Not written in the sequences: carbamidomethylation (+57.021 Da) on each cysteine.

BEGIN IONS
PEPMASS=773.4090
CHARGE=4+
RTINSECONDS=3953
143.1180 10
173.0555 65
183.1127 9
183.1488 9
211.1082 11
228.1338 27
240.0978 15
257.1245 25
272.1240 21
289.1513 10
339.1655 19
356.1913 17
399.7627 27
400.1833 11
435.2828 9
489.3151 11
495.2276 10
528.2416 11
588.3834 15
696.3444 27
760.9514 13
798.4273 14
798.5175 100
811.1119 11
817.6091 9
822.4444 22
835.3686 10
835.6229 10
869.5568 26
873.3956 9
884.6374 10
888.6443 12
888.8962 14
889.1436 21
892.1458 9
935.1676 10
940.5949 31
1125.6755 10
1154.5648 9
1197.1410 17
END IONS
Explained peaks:
489.3151  y4+
588.3834  y5+
798.5175  y7+
399.7627  y7++
869.5568  y8+
435.2828  y8++
940.5949  y9+
1125.6755  y11+
760.9514  y15++
1197.1410  y23++
798.4273  y23+++
173.0555  b1+
272.1240  b2+
400.1833  b3+
528.2416  b4+
228.1338  int VQ
257.1245  int QQ
356.1913  int VQQ
Candidate peptides: {"[Carbamyl]-EVQQVAPTNTSKDEPIANGQAAPIVVSRK": 0.40}

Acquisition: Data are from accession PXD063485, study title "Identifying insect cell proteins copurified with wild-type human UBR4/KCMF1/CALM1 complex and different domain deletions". The sample originates from Trichoplusia ni. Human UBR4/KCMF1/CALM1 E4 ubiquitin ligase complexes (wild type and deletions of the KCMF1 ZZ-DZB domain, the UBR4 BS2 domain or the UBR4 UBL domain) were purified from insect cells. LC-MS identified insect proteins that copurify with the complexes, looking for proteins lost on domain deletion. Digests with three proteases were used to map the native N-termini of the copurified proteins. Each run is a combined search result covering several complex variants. Sample conditions: strain: High Five cells; material: purified recombinant human UBR4/KCMF1/CALM1 complex with copurified insect proteins; extract: HisTrap affinity and size-exclusion purification. Digested with trypsin. The measurements used Orbitrap Exploris 480 as the mass spectrometer and HCD for fragmentation.